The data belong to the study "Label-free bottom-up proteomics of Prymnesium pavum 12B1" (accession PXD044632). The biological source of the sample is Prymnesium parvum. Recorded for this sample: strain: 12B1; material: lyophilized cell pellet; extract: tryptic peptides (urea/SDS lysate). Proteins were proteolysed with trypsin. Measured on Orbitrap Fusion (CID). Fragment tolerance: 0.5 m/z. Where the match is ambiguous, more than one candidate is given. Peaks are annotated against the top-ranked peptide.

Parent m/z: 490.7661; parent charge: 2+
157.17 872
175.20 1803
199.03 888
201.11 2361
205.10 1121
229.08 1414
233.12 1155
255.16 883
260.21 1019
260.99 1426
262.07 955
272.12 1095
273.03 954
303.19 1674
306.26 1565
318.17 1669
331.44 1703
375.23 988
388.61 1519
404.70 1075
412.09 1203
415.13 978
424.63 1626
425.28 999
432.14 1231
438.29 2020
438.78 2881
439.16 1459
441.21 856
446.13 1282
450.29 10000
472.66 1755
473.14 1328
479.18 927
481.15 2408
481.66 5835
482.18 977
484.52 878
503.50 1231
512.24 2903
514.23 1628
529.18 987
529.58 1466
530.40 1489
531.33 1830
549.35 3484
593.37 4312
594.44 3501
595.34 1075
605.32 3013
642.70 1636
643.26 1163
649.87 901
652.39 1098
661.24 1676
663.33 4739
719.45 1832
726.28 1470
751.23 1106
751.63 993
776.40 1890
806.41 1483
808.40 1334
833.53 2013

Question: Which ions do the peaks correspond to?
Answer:
- 175.20: y(1) +R
- 303.19: y(2) +Q
- 450.29: y(3) +F
- 549.35: y(4) +V
- 663.33: y(5) +N
- 776.40: y(6) +L
- 833.53: y(7) +G
- 205.10: b(2) +FG
- 318.17: b(3) +L
- 531.33: b(5) +NV
- 806.41: b(7) +FQ
- 157.17: y(1)-H2O
- 481.66: precursor-H2O++

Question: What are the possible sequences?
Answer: FGLNVFQR (very high, 99%)

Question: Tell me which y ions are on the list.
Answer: y1, y2, y3, y4, y5, y6 and y7.

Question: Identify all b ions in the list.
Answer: b2, b3, b5 and b7.